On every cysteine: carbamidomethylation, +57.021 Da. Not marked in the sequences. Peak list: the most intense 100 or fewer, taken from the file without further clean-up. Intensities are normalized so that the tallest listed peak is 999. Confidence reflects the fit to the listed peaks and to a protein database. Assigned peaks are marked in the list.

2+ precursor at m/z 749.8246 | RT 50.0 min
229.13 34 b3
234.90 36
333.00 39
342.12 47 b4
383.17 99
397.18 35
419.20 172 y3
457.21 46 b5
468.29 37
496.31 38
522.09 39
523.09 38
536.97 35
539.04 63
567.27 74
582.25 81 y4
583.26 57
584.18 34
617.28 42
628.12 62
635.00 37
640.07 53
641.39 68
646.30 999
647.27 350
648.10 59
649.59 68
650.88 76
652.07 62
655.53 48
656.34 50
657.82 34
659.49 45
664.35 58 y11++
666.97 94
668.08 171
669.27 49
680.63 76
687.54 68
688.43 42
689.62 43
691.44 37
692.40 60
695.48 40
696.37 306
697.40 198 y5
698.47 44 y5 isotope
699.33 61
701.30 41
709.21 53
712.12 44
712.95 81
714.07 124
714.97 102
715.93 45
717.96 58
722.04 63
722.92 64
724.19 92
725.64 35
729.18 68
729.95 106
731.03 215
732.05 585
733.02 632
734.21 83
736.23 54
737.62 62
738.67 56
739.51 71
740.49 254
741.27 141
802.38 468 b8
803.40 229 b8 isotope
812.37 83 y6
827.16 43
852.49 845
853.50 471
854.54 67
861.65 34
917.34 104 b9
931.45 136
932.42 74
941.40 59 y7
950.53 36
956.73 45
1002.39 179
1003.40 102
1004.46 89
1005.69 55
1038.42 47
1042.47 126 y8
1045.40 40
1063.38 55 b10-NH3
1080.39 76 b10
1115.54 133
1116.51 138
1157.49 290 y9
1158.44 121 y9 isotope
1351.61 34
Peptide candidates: {"NGGIDTEDDYPFR": "firm, 99%"}
Share of listed intensity explained: 20%
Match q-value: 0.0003
Order not shown by the fragments: N1-G2, P11-R13

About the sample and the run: Protease: trypsin. Fragmentation used: CID. Fragments were measured at unit resolution, so match them within 0.5 m/z.